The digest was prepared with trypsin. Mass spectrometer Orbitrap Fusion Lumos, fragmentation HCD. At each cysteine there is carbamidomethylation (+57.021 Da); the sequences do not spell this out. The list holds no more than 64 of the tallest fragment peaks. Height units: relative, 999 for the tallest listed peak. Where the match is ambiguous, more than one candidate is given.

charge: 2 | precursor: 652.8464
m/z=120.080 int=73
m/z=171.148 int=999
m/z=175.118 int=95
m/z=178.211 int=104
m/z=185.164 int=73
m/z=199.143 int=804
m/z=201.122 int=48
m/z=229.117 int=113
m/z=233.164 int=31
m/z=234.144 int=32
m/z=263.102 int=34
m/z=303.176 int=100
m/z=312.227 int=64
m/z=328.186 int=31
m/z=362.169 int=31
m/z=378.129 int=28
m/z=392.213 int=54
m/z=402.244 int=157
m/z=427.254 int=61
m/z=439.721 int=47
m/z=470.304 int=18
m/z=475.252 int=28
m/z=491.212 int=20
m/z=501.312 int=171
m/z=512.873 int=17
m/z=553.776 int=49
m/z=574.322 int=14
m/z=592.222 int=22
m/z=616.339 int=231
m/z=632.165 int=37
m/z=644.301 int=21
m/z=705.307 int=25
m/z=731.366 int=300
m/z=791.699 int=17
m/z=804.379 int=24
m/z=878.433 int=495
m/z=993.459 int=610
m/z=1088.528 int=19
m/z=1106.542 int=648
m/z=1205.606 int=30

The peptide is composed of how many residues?
It contains 11 residues.

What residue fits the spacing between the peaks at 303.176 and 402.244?
The spacing of 99.068 matches valine (V), whose residue mass is 99.068.

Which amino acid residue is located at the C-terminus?
That is arginine (R).

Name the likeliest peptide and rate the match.
VVLDFDDVVQR (confidence 0.99)

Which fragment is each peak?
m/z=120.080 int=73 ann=imm F
m/z=171.148 int=999 ann=a2
m/z=175.118 int=95 ann=y1
m/z=178.211 int=104 ann=unassigned
m/z=185.164 int=73 ann=unassigned
m/z=199.143 int=804 ann=b2
m/z=201.122 int=48 ann=int(LD-CO)
m/z=229.117 int=113 ann=int(LD)
m/z=233.164 int=31 ann=unassigned
m/z=234.144 int=32 ann=unassigned
m/z=263.102 int=34 ann=int(DF)
m/z=303.176 int=100 ann=y2
m/z=312.227 int=64 ann=b3
m/z=328.186 int=31 ann=int(VLD)
m/z=362.169 int=31 ann=unassigned
m/z=378.129 int=28 ann=int(DFD)
m/z=392.213 int=54 ann=unassigned
m/z=402.244 int=157 ann=y3
m/z=427.254 int=61 ann=b4
m/z=439.721 int=47 ann=y7 2+
m/z=470.304 int=18 ann=unassigned
m/z=475.252 int=28 ann=int(VLDF)
m/z=491.212 int=20 ann=int(LDFD)
m/z=501.312 int=171 ann=y4
m/z=512.873 int=17 ann=unassigned
m/z=553.776 int=49 ann=y9 2+
m/z=574.322 int=14 ann=b5
m/z=592.222 int=22 ann=unassigned
m/z=616.339 int=231 ann=y5
m/z=632.165 int=37 ann=unassigned
m/z=644.301 int=21 ann=unassigned
m/z=705.307 int=25 ann=unassigned
m/z=731.366 int=300 ann=y6
m/z=791.699 int=17 ann=unassigned
m/z=804.379 int=24 ann=b7
m/z=878.433 int=495 ann=y7
m/z=993.459 int=610 ann=y8
m/z=1088.528 int=19 ann=y9-H2O
m/z=1106.542 int=648 ann=y9
m/z=1205.606 int=30 ann=y10

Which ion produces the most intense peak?
mz=171.148; ion=a2; description=the first 2 residues (VV), charge 1+, minus CO